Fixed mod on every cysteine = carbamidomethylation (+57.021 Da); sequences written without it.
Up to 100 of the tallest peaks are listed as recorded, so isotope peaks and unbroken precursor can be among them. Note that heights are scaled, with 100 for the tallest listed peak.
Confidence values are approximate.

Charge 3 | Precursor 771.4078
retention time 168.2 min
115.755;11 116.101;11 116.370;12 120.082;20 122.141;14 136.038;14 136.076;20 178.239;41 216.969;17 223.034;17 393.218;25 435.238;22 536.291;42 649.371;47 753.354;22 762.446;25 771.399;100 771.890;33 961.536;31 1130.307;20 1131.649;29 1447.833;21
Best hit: ISGYPGMLNTFGIAQLLTPYR
Certainty: 0.90
Theoretical neutral mass: 2311.2035 Da; Precursor mass error: -0.8 ppm; Intensity explained: 40%; Cleavages seen: 6 of 20; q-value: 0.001; From protein: Protein pid-3 (pid-3, O76616); Protein positions: 207-227; Precursor neutral mass: 2311.202 Da
Matched peaks: {"120.082": "F immonium", "136.076": "Y immonium", "435.238": "y3", "536.291": "y4", "649.371": "y5", "762.446": "y6", "961.536": "y8", "1131.649": "y10"}

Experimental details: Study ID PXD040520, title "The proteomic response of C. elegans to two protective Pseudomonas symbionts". Source organism: Caenorhabditis elegans. The sample: material: whole body; genotype: wild type; treatment: Pseudomonas lurida MYb11; time: 12 h post L4 (young adult); medium: peptone-free medium plates. Peptides were generated by digestion with trypsin. Spectra were recorded on Orbitrap Fusion Lumos using HCD fragmentation.